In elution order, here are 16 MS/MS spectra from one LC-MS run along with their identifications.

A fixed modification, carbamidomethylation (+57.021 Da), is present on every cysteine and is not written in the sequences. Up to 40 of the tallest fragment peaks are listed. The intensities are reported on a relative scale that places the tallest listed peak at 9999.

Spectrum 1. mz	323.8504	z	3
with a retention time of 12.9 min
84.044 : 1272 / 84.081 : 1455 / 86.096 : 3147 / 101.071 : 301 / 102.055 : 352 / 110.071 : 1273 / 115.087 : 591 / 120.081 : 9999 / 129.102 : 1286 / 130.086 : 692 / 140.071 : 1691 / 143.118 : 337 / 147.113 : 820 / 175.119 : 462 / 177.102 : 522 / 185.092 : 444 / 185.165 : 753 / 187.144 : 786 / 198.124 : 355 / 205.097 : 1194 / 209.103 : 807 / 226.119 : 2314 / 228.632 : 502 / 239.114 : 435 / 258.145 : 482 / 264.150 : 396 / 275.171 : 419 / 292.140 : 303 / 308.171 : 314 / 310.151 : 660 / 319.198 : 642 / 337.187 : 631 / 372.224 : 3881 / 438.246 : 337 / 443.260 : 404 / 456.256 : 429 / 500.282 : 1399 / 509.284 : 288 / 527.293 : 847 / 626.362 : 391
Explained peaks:
* 84.044 = immonium E-H2O
* 84.081 = immonium K-NH3
* 86.096 = immonium L/I
* 102.055 = a1+
* 110.071 = immonium H
* 129.102 = y1-H2O+
* 130.086 = y1-NH3+
* 147.113 = y1+
* 228.632 = y4++
* 264.150 = y5++
* 292.140 = internal-AHT-H2O
* 308.171 = internal-VAH
* 310.151 = internal-AHT
* 319.198 = y3+
* 438.246 = y4-H2O+
* 456.256 = y4+
* 509.284 = y5-H2O+
* 527.293 = y5+
* 626.362 = y6+
Candidate peptides: {"ETLVAHTAK": 0.99}

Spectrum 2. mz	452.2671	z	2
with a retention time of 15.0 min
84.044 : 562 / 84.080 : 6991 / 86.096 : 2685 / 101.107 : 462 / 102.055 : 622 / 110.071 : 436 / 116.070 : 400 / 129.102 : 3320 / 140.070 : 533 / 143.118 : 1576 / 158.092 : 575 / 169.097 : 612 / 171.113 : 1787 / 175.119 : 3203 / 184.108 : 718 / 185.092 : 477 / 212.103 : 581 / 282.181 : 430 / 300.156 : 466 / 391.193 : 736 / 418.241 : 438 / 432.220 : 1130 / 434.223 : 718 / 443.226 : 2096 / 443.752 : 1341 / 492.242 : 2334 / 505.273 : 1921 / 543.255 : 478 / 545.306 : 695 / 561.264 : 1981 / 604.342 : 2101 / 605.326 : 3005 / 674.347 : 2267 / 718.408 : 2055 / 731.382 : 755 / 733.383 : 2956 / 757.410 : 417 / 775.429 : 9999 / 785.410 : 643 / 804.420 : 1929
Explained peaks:
* 84.044 = immonium E-H2O
* 84.080 = immonium K-NH3
* 86.096 = immonium L/I
* 101.107 = a1+
* 102.055 = immonium E
* 143.118 = internal-GL-CO
* 158.092 = y1-NH3+
* 169.097 = b2-NH3+
* 171.113 = internal-GL
* 175.119 = y1+
* 282.181 = b3-NH3+
* 391.193 = y3+
* 443.752 = parent-NH3++
* 492.242 = y4+
* 605.326 = y5+
* 718.408 = y6+
* 775.429 = y7+
Candidate peptides: {"KGLLTSER": 0.99}

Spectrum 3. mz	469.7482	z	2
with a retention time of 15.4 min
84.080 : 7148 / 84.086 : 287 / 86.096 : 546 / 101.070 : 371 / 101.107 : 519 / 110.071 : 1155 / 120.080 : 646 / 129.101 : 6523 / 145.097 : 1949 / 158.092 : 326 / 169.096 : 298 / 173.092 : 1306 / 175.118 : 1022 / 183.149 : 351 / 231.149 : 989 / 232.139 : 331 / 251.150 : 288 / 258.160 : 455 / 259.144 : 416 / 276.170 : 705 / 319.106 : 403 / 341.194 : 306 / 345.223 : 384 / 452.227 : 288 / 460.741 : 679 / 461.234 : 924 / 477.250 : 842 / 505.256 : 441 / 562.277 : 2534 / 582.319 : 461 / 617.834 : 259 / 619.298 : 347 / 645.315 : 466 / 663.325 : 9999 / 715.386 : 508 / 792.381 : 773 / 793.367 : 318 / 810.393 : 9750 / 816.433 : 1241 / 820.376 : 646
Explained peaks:
* 84.080 = immonium K-NH3
* 86.096 = immonium L/I
* 101.107 = a1+
* 120.080 = immonium F
* 158.092 = y1-NH3+
* 175.118 = y1+
* 232.139 = y2+
* 258.160 = b2-H2O+
* 259.144 = b2-NH3+
* 276.170 = b2+
* 319.106 = internal-TGC
* 345.223 = y3+
* 460.741 = parent-H2O++
* 461.234 = parent-NH3++
* 505.256 = y4+
* 562.277 = y5+
* 645.315 = y6-H2O+
* 663.325 = y6+
* 792.381 = y7-H2O+
* 793.367 = y7-NH3+
* 810.393 = y7+
Candidate peptides: {"KFTGCIGR": 0.99}

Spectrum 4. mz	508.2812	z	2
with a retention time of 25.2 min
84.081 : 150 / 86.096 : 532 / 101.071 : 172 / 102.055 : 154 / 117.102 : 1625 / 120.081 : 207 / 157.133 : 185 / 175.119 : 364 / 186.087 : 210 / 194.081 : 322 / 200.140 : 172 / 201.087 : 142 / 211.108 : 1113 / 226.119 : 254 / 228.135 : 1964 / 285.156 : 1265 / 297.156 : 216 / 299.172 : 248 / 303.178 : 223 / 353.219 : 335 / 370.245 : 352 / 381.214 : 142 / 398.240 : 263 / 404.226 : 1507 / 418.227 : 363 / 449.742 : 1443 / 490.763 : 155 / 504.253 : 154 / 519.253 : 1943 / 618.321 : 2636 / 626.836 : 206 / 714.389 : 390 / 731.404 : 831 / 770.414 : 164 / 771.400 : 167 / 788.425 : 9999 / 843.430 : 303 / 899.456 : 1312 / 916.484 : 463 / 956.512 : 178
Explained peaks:
* 86.096 = immonium L/I
* 101.071 = immonium Q
* 175.119 = y1+
* 186.087 = internal-QG
* 200.140 = a2+
* 211.108 = b2-NH3+
* 228.135 = b2+
* 285.156 = b3+
* 299.172 = internal-QGL
* 303.178 = y3+
* 370.245 = a4+
* 381.214 = b4-NH3+
* 398.240 = b4+
* 404.226 = y4+
* 449.742 = y9-H2O++
* 519.253 = y5+
* 618.321 = y6+
* 731.404 = y7+
* 770.414 = y8-H2O+
* 771.400 = y8-NH3+
* 788.425 = y8+
* 899.456 = y9-NH3+
* 916.484 = y9+
Candidate peptides: {"VQGLVDTAGR": 0.99}

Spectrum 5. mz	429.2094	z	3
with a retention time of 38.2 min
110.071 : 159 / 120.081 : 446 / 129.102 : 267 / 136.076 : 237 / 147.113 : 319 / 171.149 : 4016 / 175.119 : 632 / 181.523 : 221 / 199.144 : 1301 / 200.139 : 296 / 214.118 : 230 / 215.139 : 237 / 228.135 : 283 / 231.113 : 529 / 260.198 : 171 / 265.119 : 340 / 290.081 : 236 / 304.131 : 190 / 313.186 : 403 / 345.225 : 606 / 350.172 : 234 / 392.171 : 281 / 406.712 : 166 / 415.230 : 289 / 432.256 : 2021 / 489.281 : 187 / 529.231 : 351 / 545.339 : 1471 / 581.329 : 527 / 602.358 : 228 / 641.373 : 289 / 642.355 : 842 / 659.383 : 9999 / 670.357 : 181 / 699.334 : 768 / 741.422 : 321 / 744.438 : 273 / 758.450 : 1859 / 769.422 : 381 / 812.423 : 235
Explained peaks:
* 110.071 = immonium H
* 175.119 = y1+
* 265.119 = y4++
* 350.172 = y6++
* 392.171 = y3+
* 406.712 = y7++
* 529.231 = y4+
* 699.334 = y6+
* 812.423 = y7+
Candidate peptides: {"ACELLGLHCGR": 0.90}
Apparently also in the isolation window: VVNLSGIR, 2+, precursor 429.26. Ions: b2+ 199.144, b3+ 313.186, y3+ 345.225, y4+ 432.256, y5+ 545.339, y6+ 659.383, y7+ 758.450

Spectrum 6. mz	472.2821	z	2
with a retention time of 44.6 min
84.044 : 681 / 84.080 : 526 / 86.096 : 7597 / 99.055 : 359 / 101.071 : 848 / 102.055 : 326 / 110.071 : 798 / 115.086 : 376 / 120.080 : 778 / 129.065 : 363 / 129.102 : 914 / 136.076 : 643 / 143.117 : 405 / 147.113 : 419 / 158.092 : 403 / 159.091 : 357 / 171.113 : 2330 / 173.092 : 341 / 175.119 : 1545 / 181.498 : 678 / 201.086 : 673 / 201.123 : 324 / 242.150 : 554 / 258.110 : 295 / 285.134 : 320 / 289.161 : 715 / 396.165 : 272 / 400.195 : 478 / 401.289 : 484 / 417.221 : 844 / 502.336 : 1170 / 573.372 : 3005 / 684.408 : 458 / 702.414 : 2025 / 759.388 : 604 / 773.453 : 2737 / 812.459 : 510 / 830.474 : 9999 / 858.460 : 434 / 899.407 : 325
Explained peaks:
* 84.044 = immonium E-H2O
* 86.096 = immonium L/I
* 101.071 = internal-GA-CO
* 102.055 = immonium E
* 129.065 = internal-GA
* 143.117 = a2+
* 158.092 = y1-NH3+
* 171.113 = b2+
* 173.092 = internal-AT
* 175.119 = y1+
* 201.086 = internal-AE
* 242.150 = b3+
* 258.110 = internal-GAE
* 401.289 = y3+
* 502.336 = y4+
* 573.372 = y5+
* 684.408 = y6-H2O+
* 702.414 = y6+
* 773.453 = y7+
* 812.459 = y8-H2O+
* 830.474 = y8+
Candidate peptides: {"IGAEATLLR": 0.99}
Apparently also in the isolation window: GSQFHVWGVQGGR, 3+, precursor 472.24. Ions: y3+ 289.161, y4+ 417.221, y7+ 759.388, y8+ 858.460

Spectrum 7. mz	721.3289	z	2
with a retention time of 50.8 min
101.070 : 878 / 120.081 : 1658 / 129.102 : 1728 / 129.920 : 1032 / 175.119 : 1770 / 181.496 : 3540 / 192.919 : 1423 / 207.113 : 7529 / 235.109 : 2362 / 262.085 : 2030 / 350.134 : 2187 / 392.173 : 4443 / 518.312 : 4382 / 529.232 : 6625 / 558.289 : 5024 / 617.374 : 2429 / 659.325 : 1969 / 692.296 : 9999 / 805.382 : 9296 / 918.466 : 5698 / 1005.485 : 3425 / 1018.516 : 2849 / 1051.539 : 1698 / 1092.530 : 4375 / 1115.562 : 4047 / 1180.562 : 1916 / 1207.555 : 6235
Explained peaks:
* 120.081 = immonium F
* 175.119 = y1+
* 207.113 = a2+
* 235.109 = b2+
* 350.134 = b3+
* 392.173 = y3+
* 529.232 = y4+
* 692.296 = y5+
* 805.382 = y6+
* 918.466 = y7+
* 1005.485 = y8+
* 1092.530 = y9+
* 1207.555 = y10+
Candidate peptides: {"SFDSSLLYHGCR": 0.99}

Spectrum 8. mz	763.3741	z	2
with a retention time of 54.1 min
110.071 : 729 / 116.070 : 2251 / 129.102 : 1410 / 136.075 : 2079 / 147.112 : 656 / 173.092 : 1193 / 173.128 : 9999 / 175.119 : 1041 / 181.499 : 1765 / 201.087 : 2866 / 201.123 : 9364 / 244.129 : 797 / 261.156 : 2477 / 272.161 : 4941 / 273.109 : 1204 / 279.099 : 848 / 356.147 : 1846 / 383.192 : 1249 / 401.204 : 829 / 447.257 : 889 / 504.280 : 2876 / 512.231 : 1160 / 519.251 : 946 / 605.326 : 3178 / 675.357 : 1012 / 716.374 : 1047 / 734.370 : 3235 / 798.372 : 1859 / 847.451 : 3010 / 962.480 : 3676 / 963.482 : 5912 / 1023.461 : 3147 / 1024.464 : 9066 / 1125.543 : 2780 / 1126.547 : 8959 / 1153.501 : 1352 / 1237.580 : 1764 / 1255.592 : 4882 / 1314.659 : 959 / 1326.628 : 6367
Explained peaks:
* 129.102 = y1-H2O+
* 136.075 = immonium Y
* 147.112 = y1+
* 173.092 = internal-AE-CO
* 173.128 = a2+
* 201.087 = internal-AE
* 201.123 = b2+
* 244.129 = y2-NH3+
* 261.156 = y2+
* 272.161 = b3+
* 279.099 = internal-YD
* 383.192 = b4-H2O+
* 401.204 = b4+
* 447.257 = y4+
* 504.280 = y5+
* 605.326 = y6+
* 734.370 = y7+
* 847.451 = y8+
* 962.480 = y9+
* 1125.543 = y10+
Candidate peptides: {"SLAEYDLETGSVNK": 0.99}

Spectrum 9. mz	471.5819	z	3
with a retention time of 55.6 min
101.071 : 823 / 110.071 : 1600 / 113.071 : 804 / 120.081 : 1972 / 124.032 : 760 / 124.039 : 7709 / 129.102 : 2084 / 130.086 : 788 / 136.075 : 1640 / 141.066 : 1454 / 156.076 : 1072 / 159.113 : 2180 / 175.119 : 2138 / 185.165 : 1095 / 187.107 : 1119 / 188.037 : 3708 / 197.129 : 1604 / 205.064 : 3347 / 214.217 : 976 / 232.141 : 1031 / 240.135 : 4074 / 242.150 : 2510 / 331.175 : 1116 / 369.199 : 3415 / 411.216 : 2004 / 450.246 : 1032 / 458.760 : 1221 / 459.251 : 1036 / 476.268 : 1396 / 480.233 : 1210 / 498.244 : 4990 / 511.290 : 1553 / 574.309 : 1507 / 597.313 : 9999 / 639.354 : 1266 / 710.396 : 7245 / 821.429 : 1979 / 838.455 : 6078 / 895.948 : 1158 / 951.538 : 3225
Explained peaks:
* 101.071 = immonium Q
* 110.071 = immonium H
* 141.066 = b2-CH4SO+
* 159.113 = internal-SV-CO
* 175.119 = y1+
* 187.107 = internal-SV
* 205.064 = b2+
* 232.141 = y2+
* 242.150 = internal-LQ
* 369.199 = y3+
* 411.216 = y7-NH3++
* 476.268 = y8++
* 480.233 = y4-H2O+
* 498.244 = y4+
* 511.290 = b6-CH4SO+
* 597.313 = y5+
* 710.396 = y6+
* 821.429 = y7-NH3+
* 838.455 = y7+
* 951.538 = y8+
Candidate peptides: {"GM[Oxidation]ASVLQIVEHGR": 0.99}

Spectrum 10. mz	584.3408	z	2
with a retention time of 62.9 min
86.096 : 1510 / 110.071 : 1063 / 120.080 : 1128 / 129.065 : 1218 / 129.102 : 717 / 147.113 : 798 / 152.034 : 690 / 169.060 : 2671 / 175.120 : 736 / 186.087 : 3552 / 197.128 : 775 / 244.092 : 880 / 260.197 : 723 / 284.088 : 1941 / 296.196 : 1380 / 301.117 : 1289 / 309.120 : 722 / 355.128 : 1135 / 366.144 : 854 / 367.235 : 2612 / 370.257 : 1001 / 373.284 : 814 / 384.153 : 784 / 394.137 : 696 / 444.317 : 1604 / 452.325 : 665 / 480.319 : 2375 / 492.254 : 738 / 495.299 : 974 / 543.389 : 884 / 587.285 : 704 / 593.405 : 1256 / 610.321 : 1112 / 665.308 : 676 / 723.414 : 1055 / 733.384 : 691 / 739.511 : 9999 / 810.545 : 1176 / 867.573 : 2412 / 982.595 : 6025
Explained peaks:
* 86.096 = immonium L/I
* 129.065 = internal-GA
* 129.102 = y1-H2O+
* 147.113 = y1+
* 169.060 = b2-NH3+
* 186.087 = b2+
* 197.128 = internal-PV
* 244.092 = internal-QD
* 260.197 = y2+
* 284.088 = b3-NH3+
* 296.196 = internal-PVV
* 301.117 = b3+
* 367.235 = internal-APVV
* 370.257 = y7++
* 373.284 = y3+
* 444.317 = y4+
* 480.319 = internal-PVVAI
* 543.389 = y5+
* 593.405 = internal-PVVAIL
* 739.511 = y7+
* 810.545 = y8+
* 867.573 = y9+
* 982.595 = y10+
Candidate peptides: {"GQDGAPVVAILK": 0.99}

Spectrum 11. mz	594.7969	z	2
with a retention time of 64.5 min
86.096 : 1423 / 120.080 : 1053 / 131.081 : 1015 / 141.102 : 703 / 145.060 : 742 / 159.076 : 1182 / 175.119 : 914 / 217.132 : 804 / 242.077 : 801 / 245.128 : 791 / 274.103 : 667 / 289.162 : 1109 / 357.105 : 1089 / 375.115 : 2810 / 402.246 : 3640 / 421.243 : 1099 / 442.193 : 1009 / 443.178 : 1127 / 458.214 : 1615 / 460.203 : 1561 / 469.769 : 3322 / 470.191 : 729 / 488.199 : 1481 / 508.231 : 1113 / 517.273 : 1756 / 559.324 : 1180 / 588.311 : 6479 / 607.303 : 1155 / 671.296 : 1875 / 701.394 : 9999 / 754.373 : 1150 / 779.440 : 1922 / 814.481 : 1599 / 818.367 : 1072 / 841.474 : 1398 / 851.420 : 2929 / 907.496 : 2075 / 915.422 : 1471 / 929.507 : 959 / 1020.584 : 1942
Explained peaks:
* 86.096 = immonium L/I
* 145.060 = b2+
* 175.119 = y1+
* 242.077 = b3-H2O+
* 289.162 = y3+
* 357.105 = b4-H2O+
* 375.115 = b4+
* 402.246 = y4+
* 460.203 = a5+
* 470.191 = b5-H2O+
* 488.199 = b5+
* 517.273 = y5+
* 588.311 = y6+
* 701.394 = y7+
* 814.481 = y8+
* 929.507 = y9+
Candidate peptides: {"GSDDIIADIGGR": 0.99}
Apparently also in the isolation window: SADPFYWM[Oxidation]R, 2+, precursor 594.76. Ions: b2+ 159.076, b3+ 274.103, y3+ 508.231, y4+ 671.296, y5+ 818.367, y6+ 915.422

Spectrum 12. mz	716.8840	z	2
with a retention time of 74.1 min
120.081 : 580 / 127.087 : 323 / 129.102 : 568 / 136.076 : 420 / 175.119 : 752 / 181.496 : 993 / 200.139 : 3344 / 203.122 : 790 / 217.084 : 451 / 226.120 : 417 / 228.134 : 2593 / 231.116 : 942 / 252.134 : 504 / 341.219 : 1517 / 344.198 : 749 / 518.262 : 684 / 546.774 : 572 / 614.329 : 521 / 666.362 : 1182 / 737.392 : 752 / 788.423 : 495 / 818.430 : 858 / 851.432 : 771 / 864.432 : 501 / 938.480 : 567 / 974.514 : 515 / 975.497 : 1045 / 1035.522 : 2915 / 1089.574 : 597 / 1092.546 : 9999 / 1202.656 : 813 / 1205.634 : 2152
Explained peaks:
* 120.081 = immonium F
* 175.119 = y1+
* 200.139 = a2+
* 228.134 = b2+
* 341.219 = b3+
* 518.262 = y10++
* 546.774 = y11++
* 666.362 = y6+
* 737.392 = y7+
* 851.432 = y8+
* 938.480 = y9+
* 1035.522 = y10+
* 1092.546 = y11+
* 1205.634 = y12+
Candidate peptides: {"NLIGPSNASSFLGR": 0.99}

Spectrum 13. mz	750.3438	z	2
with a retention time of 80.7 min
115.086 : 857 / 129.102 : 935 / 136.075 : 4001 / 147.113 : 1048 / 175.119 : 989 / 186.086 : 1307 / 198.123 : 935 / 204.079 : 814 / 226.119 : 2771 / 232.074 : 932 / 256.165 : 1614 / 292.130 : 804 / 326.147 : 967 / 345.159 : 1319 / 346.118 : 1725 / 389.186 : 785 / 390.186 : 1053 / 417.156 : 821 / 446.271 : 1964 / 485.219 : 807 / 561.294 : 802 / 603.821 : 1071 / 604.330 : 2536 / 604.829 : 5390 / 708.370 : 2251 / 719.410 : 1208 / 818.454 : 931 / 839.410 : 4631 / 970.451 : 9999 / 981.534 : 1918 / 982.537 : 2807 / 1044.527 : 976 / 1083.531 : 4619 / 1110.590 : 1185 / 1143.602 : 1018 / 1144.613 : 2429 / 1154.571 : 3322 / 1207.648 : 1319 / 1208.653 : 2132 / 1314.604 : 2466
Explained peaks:
* 175.119 = y1+
* 186.086 = b2+
* 204.079 = internal-CA-CO
* 232.074 = internal-CA
* 345.159 = internal-CAI
* 346.118 = b3+
* 417.156 = b4+
* 446.271 = y4+
* 561.294 = y5+
* 708.370 = y6+
* 839.410 = y7+
* 970.451 = y8+
* 1083.531 = y9+
* 1154.571 = y10+
* 1314.604 = y11+
Candidate peptides: {"GQCAIMMFDVTAR": 0.99}

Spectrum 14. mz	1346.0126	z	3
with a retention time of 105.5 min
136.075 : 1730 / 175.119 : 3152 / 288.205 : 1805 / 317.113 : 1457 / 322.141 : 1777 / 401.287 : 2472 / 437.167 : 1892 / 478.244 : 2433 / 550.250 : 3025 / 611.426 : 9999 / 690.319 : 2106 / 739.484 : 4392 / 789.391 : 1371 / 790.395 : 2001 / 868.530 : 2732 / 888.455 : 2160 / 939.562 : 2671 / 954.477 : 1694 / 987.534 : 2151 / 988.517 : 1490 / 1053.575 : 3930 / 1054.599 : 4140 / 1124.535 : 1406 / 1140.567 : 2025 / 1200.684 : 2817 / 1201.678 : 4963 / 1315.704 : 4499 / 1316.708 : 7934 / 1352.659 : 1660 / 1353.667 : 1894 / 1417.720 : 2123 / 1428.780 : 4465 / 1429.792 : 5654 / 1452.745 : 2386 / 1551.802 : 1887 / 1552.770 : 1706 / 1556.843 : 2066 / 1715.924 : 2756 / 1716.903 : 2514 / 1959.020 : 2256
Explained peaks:
* 136.075 = immonium Y
* 175.119 = y1+
* 288.205 = y2+
* 317.113 = internal-SDN
* 322.141 = internal-TGY
* 401.287 = y3+
* 437.167 = internal-DTGY
* 478.244 = internal-PGHVS
* 550.250 = b5+
* 611.426 = y5+
* 739.484 = y6+
* 868.530 = y7+
* 939.562 = y8+
* 954.477 = b9+
* 1140.567 = b11+
* 1200.684 = y10+
* 1315.704 = y11+
* 1352.659 = b13+
* 1353.667 = b13+ isotope
* 1428.780 = y12+
* 1429.792 = y12+ isotope
* 1556.843 = y13+
Candidate peptides: {"LDTGYIPGHVSPDVVVSDNINEGTQLDFNAEQPLLLR": 0.90}

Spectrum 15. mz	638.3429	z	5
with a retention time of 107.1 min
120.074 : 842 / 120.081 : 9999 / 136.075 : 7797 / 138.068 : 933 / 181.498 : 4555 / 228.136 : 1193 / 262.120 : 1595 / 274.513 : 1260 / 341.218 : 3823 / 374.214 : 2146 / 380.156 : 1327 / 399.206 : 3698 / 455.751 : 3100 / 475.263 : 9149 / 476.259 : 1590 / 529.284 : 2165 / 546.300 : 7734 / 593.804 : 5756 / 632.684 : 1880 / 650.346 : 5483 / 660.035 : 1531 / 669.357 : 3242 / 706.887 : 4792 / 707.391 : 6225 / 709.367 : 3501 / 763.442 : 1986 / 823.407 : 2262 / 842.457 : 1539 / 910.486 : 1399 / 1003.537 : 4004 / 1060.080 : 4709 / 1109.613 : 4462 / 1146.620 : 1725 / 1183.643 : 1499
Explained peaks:
* 120.081 = immonium F
* 136.075 = immonium Y
* 262.120 = internal-FN
* 341.218 = internal-QLV
* 374.214 = y3+
* 399.206 = b6++
* 455.751 = b7++
* 475.263 = y4+
* 529.284 = b8++
* 546.300 = y5+
* 593.804 = b9++
* 650.346 = b10++
* 669.357 = b5+
* 706.887 = b11++
* 707.391 = b11++ isotope
* 709.367 = y6+
* 763.442 = b12++
* 823.407 = y7+
* 910.486 = b7+
* 1003.537 = b16++
* 1060.080 = b17++
* 1109.613 = b18++
Candidate peptides: {"IRDHFQLFELLLSQHQLVFNYATQAR": 0.99}

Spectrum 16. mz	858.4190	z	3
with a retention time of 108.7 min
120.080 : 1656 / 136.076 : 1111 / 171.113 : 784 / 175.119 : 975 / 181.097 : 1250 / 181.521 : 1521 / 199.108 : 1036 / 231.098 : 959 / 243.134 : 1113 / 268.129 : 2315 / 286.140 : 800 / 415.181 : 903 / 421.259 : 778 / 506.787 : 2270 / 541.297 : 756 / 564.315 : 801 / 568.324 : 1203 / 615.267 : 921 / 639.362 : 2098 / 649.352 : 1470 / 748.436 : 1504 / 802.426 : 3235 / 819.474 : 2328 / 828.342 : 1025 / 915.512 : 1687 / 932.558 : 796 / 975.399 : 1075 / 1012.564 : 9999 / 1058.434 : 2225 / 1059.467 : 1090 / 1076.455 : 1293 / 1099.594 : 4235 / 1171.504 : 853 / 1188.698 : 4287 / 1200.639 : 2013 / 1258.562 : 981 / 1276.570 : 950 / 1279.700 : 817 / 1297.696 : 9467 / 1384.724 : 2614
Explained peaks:
* 120.080 = immonium F
* 136.076 = immonium Y
* 171.113 = internal-PT-CO
* 175.119 = y1+
* 181.097 = internal-PT-H2O
* 199.108 = internal-PT
* 231.098 = b2+
* 268.129 = internal-SPT-H2O
* 286.140 = internal-SPT
* 415.181 = internal-PTES
* 421.259 = y3+
* 506.787 = y8++
* 541.297 = y9-H2O++
* 568.324 = y4+
* 615.267 = b6+
* 639.362 = y5+
* 649.352 = y11++
* 802.426 = y6+
* 828.342 = b9-H2O+
* 915.512 = y7+
* 975.399 = b10+
* 1012.564 = y8+
* 1058.434 = b11-H2O+
* 1099.594 = y9+
* 1171.504 = b12-H2O+
* 1200.639 = y10+
* 1258.562 = b13-H2O+
* 1276.570 = b13+
* 1279.700 = y11-H2O+
* 1297.696 = y11+
* 1384.724 = y12+
Candidate peptides: {"TEGPTESSGETLSPTSPLYAFFVR": 0.99}

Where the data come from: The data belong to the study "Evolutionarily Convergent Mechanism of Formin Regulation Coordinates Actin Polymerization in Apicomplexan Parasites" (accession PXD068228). Material from Toxoplasma gondii ME49 was analysed. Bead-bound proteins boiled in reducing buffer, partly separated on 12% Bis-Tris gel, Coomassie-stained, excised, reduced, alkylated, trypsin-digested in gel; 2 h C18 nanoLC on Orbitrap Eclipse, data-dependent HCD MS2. The sample: strain: ME49; extract: in-gel tryptic digest. Peptides were generated by digestion with trypsin. Acquisition instrument: Orbitrap Eclipse.